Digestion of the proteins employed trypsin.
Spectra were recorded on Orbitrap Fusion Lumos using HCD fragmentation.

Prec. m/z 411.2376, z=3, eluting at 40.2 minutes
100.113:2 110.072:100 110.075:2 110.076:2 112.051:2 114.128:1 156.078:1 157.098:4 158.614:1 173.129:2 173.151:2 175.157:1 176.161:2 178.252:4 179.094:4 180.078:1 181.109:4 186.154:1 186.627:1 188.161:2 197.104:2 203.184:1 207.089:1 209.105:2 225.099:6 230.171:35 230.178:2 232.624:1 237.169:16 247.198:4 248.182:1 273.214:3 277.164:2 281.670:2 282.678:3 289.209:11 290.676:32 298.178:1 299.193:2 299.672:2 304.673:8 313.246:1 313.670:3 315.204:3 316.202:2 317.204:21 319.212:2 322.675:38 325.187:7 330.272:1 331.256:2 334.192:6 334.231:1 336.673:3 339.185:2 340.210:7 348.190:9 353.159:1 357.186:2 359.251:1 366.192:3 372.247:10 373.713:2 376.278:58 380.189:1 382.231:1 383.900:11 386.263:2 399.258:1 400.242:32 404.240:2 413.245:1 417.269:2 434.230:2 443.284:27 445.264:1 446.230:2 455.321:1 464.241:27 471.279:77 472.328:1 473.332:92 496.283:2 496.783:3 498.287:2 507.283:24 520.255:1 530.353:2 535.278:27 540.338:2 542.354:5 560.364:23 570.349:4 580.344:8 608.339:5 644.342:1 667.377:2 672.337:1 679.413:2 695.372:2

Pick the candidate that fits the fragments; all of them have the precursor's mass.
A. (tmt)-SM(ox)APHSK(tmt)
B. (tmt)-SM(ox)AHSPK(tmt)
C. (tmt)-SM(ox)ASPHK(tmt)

(tmt)-SM(ox)AHSPK(tmt), listed as B.

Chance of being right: 0.99
Labelled peaks:
- imm. H, 110.072
- y2+, 473.332
- b3-CH4SO+, 471.279
- y1+, 376.278
- cleaved tag, 230.171
- b2-CH4SO+, 400.242
- b3+, 535.278
- b2+, 464.241
- a3+, 507.283
- y3+, 560.364
- b1+, 317.204
- y2++, 237.169
- a1+, 289.209
- y4-H2O++, 340.210
- internal-HS, 225.099
- b4-CH4SO+, 608.339
- y3-H2O+, 542.354
- internal-AH-CO, 181.109
- b4++, 336.673
- internal-AH, 209.105
- b2-H2O+, 446.230
- internal-HS-CO, 197.104
- b5-CH4SO+, 695.372
- y4-H2O+, 679.413
- a4+, 644.342
- internal-HS-H2O, 207.089
- y2-H2O+, 455.321
- y1-NH3+, 359.251
- b4+, 672.337
- b5++, 380.189